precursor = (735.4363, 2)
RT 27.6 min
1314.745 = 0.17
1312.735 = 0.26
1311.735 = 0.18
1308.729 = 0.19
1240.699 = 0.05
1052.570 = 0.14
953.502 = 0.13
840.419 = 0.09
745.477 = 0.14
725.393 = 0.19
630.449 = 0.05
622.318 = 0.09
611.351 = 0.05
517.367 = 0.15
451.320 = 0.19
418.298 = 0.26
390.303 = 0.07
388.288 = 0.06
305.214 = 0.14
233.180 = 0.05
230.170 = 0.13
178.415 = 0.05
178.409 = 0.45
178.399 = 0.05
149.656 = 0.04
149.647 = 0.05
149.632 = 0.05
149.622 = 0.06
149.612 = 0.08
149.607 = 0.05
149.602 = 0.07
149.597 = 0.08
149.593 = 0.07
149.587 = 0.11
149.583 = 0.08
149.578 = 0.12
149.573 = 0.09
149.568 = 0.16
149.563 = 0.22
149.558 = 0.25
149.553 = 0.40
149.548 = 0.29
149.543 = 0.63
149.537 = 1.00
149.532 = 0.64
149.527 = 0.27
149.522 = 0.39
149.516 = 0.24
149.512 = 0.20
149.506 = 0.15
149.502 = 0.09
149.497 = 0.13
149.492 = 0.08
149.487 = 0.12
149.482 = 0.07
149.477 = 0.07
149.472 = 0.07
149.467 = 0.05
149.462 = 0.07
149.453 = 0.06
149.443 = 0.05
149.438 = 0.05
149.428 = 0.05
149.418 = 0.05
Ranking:
1) [+304.2071]-LVLDNC[+57.0215]K[+304.2071] (90%)
Mass error: +0.8 ppm | Cleavages seen: 6 of 6 | Protein: Acidic leucine-rich nuclear phosphoprotein 32 family member B (ANP32B, Q92688) | Position in protein: 22-28 | Taxon: Homo sapiens | Residues the ladder does not order: none
Annotated peaks:
1314.745 = 0.17 (none)
1312.735 = 0.26 (none)
1311.735 = 0.18 (none)
1308.729 = 0.19 (none)
1240.699 = 0.05 (none)
1052.570 = 0.14 (y(6))
953.502 = 0.13 (y(5))
840.419 = 0.09 (y(4))
745.477 = 0.14 (b(4))
725.393 = 0.19 (y(3))
630.449 = 0.05 (b(3))
622.318 = 0.09 (none)
611.351 = 0.05 (y(2))
517.367 = 0.15 (b(2))
451.320 = 0.19 (y(1))
418.298 = 0.26 (b(1))
390.303 = 0.07 (a(1))
388.288 = 0.06 (none)
305.214 = 0.14 (whole tag)
233.180 = 0.05 (none)
230.170 = 0.13 (none)
178.415 = 0.05 (none)
178.409 = 0.45 (none)
178.399 = 0.05 (none)
149.656 = 0.04 (none)
149.647 = 0.05 (none)
149.632 = 0.05 (none)
149.622 = 0.06 (none)
149.612 = 0.08 (none)
149.607 = 0.05 (none)
149.602 = 0.07 (none)
149.597 = 0.08 (none)
149.593 = 0.07 (none)
149.587 = 0.11 (none)
149.583 = 0.08 (none)
149.578 = 0.12 (none)
149.573 = 0.09 (none)
149.568 = 0.16 (none)
149.563 = 0.22 (none)
149.558 = 0.25 (none)
149.553 = 0.40 (none)
149.548 = 0.29 (none)
149.543 = 0.63 (none)
149.537 = 1.00 (none)
149.532 = 0.64 (none)
149.527 = 0.27 (none)
149.522 = 0.39 (none)
149.516 = 0.24 (none)
149.512 = 0.20 (none)
149.506 = 0.15 (none)
149.502 = 0.09 (none)
149.497 = 0.13 (none)
149.492 = 0.08 (none)
149.487 = 0.12 (none)
149.482 = 0.07 (none)
149.477 = 0.07 (none)
149.472 = 0.07 (none)
149.467 = 0.05 (none)
149.462 = 0.07 (none)
149.453 = 0.06 (none)
149.443 = 0.05 (none)
149.438 = 0.05 (none)
149.428 = 0.05 (none)
149.418 = 0.05 (none)

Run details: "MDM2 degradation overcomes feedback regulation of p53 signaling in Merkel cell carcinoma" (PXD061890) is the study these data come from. Source species: Homo sapiens. Digestion was done with trypsin. Instrument and fragmentation method: Orbitrap Fusion Lumos, HCD.